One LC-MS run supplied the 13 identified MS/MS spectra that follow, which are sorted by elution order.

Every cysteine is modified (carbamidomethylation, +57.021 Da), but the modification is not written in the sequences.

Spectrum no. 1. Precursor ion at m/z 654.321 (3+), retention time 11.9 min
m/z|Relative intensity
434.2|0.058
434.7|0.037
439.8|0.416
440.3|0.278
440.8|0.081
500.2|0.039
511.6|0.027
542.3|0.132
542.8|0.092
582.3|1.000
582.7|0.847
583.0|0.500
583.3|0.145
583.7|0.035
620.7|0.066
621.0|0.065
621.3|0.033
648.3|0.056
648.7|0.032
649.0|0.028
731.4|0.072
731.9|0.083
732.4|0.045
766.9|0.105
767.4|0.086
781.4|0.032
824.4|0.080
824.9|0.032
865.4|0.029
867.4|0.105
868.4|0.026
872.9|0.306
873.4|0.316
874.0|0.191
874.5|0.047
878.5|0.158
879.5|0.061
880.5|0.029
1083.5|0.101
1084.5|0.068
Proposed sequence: TDPDAPSRKDPKYREW
Assignment confidence: 90%
Other contenders: none
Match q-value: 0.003
Labelled peaks: 582.7 y14+++ | 439.8 y6++ | 872.9 y14++ | 878.5 y6 | 542.3 b10++ | 766.9 y12++ | 1083.5 b10 | 824.4 y13++ | 731.4 y11++ | 1084.5 b10 isotope | 879.5 y6 isotope | 500.2 b5 | 781.4 y5

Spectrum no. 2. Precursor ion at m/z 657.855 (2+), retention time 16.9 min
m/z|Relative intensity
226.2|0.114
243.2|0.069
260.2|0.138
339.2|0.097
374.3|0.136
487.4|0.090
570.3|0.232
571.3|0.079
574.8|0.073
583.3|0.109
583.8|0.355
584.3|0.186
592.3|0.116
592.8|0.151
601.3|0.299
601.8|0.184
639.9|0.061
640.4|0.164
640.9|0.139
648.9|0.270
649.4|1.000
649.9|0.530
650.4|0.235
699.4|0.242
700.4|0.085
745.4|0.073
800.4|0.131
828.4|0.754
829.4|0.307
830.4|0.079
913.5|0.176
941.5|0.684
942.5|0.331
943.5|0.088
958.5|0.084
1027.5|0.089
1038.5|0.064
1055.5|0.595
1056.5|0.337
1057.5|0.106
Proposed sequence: AIRNDEELNKL
Assignment confidence: 99%
Other contenders: none
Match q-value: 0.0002
Labelled peaks: 828.4 b7 | 941.5 b8 | 1055.5 b9 | 1056.5 b9 isotope | 942.5 b8 isotope | 829.4 b7 isotope | 648.9 prec-H2O++ | 699.4 b6 | 570.3 b5 | 913.5 a8 | 260.2 y2 | 374.3 y3 | 800.4 a7 | 592.3 b10++ | 487.4 y4 | 1027.5 a9 | 700.4 b6 isotope | 571.3 b5 isotope | 745.4 y6 | 243.2 y2-NH3 | 1038.5 b9-NH3

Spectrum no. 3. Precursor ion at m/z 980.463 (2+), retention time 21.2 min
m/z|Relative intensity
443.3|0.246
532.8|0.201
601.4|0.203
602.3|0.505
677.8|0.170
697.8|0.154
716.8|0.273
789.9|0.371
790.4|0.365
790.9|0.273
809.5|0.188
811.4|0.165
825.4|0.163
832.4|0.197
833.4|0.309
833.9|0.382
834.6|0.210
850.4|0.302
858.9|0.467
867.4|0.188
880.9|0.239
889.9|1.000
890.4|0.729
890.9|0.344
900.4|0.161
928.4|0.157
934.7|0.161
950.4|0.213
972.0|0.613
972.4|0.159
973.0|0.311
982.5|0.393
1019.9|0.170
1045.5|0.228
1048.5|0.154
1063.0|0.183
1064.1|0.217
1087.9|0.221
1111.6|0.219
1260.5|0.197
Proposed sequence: MIQGGDFTRGDGTGGKSIY
Assignment confidence: 90%
Other contenders: none
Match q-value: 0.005
Labelled peaks: 889.9 b18++ | 602.3 b6 | 858.9 y17++ | 789.9 b16++ | 833.4 b8-NH3 or b17++ | 850.4 b8 | 1045.5 b10-H2O | 832.4 b8-H2O

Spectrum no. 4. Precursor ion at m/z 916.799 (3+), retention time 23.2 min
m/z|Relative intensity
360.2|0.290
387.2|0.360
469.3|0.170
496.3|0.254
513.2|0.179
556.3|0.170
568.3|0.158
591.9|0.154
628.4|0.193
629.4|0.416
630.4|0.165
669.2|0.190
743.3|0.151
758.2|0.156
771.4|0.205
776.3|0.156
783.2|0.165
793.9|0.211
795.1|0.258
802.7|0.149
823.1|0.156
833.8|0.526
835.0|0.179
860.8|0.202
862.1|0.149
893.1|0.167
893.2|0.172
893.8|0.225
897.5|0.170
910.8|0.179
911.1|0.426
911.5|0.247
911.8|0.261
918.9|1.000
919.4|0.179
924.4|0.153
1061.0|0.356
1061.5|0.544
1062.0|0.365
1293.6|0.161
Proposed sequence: APAFLQPDDKKSLQQTSGPATAKDSF
Assignment confidence: 90%
Other contenders: none
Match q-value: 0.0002
Labelled peaks: 1061.5 y20++ | 833.8 y16++ | 911.1 prec-H2O+++ | 387.2 b4 | 496.3 y4 | 628.4 b6 | 669.2 y13++ | 893.2 y25+++ | 556.3 y16+++ | 897.5 y17++ | 862.1 b25+++

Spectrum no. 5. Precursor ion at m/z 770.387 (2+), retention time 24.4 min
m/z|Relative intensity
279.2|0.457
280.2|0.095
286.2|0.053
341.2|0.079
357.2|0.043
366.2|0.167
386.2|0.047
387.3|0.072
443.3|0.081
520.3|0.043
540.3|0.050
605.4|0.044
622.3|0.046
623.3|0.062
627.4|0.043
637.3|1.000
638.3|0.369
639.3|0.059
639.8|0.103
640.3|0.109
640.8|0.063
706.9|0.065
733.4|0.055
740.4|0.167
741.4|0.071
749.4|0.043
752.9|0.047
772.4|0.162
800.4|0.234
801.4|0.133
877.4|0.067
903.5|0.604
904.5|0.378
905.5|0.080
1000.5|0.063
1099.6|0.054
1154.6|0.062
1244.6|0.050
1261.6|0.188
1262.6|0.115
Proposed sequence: VADVKNLYPSSSPY
Assignment confidence: 99%
Other contenders: none
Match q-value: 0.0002
Labelled peaks: 637.3 y6 | 903.5 b8 | 279.2 y2 | 904.5 b8 isotope | 638.3 y6 isotope | 800.4 y7 | 1261.6 b12 | 366.2 y3 | 740.4 b7 | 801.4 y7 isotope | 1262.6 b12 isotope | 443.3 b8-H2O++ | 741.4 b7 isotope | 1000.5 b9 | 286.2 b3 | 1244.6 b12-NH3 | 540.3 y5 | 357.2 a4 | 627.4 b6

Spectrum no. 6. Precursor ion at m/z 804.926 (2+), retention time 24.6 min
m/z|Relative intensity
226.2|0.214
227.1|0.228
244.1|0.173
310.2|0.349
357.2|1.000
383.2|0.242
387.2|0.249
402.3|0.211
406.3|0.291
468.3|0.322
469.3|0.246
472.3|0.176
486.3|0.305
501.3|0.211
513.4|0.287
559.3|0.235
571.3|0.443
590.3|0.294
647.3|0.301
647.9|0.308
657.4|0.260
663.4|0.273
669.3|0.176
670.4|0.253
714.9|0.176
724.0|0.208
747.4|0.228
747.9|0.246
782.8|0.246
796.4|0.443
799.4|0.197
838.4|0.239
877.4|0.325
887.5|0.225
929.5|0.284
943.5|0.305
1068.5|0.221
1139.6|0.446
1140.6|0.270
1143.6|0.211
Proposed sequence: DQLLAEEKTISAKY
Assignment confidence: 99%
Other contenders: none
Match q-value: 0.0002
Labelled peaks: 357.2 b3 | 1139.6 y10 | 571.3 b10++ | 310.2 y2 | 468.3 y4 | 513.4 a5 | 1140.6 y10 isotope | 670.4 b6 | 227.1 b2-NH3 | 747.4 y13++ | 1068.5 y9 | 226.2 b2-H2O | 799.4 b7 | 244.1 b2

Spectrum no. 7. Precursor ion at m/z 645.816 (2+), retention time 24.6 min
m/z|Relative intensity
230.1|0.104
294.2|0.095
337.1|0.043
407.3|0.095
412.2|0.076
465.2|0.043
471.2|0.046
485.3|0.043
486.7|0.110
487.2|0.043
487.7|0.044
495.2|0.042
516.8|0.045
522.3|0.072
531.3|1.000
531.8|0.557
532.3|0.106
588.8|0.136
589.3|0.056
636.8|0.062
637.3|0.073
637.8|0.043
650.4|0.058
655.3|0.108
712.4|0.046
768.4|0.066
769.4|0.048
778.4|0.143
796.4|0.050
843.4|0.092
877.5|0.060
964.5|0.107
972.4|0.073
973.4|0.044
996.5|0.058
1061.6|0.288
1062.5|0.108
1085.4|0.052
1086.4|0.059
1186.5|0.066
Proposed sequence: NDPSVQQDIKF
Assignment confidence: 99%
Other contenders: none
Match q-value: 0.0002
Labelled peaks: 531.3 y9++ | 1061.6 y9 | 778.4 y6 | 588.8 y10++ | 1062.5 y9 isotope | 964.5 y8 | 230.1 b2 | 407.3 y3 | 294.2 y2 | 522.3 y4 | 636.8 prec-H2O++ | 877.5 y7 | 650.4 y5 | 769.4 b7 | 485.3 a5 | 495.2 b5-H2O

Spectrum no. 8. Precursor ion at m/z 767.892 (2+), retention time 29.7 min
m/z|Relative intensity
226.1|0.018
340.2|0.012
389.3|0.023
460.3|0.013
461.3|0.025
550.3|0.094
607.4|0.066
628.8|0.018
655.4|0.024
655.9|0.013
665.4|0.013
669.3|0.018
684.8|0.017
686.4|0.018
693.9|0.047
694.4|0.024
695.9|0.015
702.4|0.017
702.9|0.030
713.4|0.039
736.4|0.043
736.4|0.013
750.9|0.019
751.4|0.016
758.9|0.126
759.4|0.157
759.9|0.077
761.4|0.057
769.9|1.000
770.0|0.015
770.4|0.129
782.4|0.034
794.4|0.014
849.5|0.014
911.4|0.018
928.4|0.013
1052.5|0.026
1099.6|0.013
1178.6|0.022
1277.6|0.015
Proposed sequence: QEVTNNLEFAKEL
Assignment confidence: 99%
Other contenders: none
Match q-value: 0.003
Labelled peaks: 758.9 prec-H2O++ | 607.4 y5 | 736.4 y6 | 782.4 b7-NH3 | 389.3 y3 | 1178.6 y10 | 686.4 b6 | 460.3 y4 | 928.4 b8 | 340.2 b3-NH3

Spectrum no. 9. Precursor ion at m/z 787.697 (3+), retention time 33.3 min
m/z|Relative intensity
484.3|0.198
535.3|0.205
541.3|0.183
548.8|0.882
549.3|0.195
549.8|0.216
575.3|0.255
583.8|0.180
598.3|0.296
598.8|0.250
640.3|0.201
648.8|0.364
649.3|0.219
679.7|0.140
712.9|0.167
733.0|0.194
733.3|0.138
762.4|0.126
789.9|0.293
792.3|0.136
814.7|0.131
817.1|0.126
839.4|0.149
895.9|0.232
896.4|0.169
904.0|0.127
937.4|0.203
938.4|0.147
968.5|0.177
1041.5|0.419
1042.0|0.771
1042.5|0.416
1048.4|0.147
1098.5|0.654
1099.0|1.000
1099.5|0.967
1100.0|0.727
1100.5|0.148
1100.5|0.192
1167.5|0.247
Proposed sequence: ITHMQDLQEVTQDLHYENF
Assignment confidence: 99%
Other contenders: none
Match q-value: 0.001
Labelled peaks: 1099.0 b18++ | 548.8 b9++ | 1042.0 b17++ | 648.8 b11++ | 598.3 b10++ | 895.9 b15++ | 937.4 y7 | 484.3 b8++ | 733.0 b18+++ | 583.8 y9++ | 712.9 b12++ | 839.4 b7 | 938.4 y7 isotope | 1048.4 y8-NH3

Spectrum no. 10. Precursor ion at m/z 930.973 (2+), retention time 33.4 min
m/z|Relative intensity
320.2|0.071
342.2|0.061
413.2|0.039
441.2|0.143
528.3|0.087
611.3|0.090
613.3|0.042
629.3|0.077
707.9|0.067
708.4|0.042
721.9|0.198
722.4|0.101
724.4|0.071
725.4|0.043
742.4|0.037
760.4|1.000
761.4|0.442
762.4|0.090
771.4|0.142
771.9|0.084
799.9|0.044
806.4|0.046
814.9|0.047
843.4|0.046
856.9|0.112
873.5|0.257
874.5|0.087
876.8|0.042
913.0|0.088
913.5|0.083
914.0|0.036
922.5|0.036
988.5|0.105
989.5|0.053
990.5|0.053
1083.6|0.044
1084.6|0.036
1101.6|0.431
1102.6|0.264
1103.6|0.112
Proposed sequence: SLDNTKDTLLPDEVSTL
Assignment confidence: 90%
Other contenders: none
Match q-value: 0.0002
Labelled peaks: 760.4 y7 | 761.4 y7 isotope | 1101.6 b10 | 1102.6 b10 isotope | 873.5 y8 | 721.9 b13++ | 771.4 b14++ | 988.5 b9 | 874.5 y8 isotope | 320.2 y3 | 989.5 b9 isotope | 814.9 b15++ | 1083.6 b10-H2O | 413.2 b4-NH3 | 742.4 y7-H2O

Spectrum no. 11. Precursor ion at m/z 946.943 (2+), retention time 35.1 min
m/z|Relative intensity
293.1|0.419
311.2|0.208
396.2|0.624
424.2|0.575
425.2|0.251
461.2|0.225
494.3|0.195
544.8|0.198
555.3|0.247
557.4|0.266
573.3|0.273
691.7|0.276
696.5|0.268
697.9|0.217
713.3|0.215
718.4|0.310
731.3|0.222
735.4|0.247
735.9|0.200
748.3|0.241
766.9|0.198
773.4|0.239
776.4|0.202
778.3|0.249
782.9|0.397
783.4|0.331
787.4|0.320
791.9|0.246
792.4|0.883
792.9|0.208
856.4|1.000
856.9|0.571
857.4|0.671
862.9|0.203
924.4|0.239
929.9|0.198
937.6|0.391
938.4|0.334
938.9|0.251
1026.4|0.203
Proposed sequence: VKESLTETSFESMIEY
Assignment confidence: 90%
Other contenders: none
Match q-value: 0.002
Labelled peaks: 856.4 b15++ | 424.2 y3 | 937.6 prec-H2O++ | 787.4 b7 | 557.4 b5 | 555.3 y4 | 735.4 b13++ | 311.2 y2

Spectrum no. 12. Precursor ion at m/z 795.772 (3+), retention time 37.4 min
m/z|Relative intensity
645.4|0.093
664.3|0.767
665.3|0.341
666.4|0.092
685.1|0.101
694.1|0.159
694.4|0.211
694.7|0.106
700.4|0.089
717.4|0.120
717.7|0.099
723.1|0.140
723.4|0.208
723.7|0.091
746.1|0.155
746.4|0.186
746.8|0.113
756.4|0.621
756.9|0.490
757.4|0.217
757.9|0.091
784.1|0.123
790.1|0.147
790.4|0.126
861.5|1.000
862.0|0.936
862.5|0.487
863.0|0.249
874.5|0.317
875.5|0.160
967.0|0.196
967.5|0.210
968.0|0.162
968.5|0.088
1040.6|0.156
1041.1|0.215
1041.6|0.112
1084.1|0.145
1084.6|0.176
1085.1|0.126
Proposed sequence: RKLLEGEESRISLPLPNFSSL
Assignment confidence: 90%
Other contenders: none
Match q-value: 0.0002
Labelled peaks: 861.5 b15++ | 664.3 y6 | 756.4 b13++ | 665.3 y6 isotope | 874.5 y8 | 967.0 b17++ | 875.5 y8 isotope | 1040.6 b18++ | 790.1 prec-H2O+++ | 1084.1 b19++

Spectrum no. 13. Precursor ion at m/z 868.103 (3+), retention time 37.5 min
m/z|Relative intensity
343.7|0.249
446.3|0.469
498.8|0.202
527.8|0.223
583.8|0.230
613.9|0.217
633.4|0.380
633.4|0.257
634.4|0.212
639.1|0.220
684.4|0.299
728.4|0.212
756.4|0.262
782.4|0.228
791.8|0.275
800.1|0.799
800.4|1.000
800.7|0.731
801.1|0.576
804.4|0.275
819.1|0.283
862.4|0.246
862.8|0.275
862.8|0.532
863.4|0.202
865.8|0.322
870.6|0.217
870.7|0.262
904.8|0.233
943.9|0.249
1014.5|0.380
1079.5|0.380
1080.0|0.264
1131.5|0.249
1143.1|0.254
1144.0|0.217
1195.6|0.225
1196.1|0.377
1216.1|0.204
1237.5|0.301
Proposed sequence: TLKYPIEHGIITNWDDMEKIW
Assignment confidence: 90%
Other contenders: none
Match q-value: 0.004
Labelled peaks: 800.4 b20+++ | 446.3 y3 | 633.4 b11++ | 1014.5 b17++ | 1079.5 b18++ | 804.4 y6-NH3 | 1143.1 b19++ | 943.9 y15++ | 862.4 prec-H2O+++ | 782.4 y12++ | 870.6 y14-H2O++

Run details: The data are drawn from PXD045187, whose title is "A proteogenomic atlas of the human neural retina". The sample material stems from Homo sapiens. Proteogenomic atlas of the healthy human neural retina, combining long-read RNA sequencing, whole-genome sequencing and shotgun proteomics to find novel transcript and protein isoforms. Neural retina from three donors without visual impairment was digested with several proteases to maximise coverage and searched against a custom database of predicted novel open reading frames. Recorded for this sample: material: neural retina; clinical group: healthy (no visual impairment). Digested with chymotrypsin. Data acquired on timsTOF Pro 2. Low-resolution MS/MS; allow 0.5 m/z on fragment masses.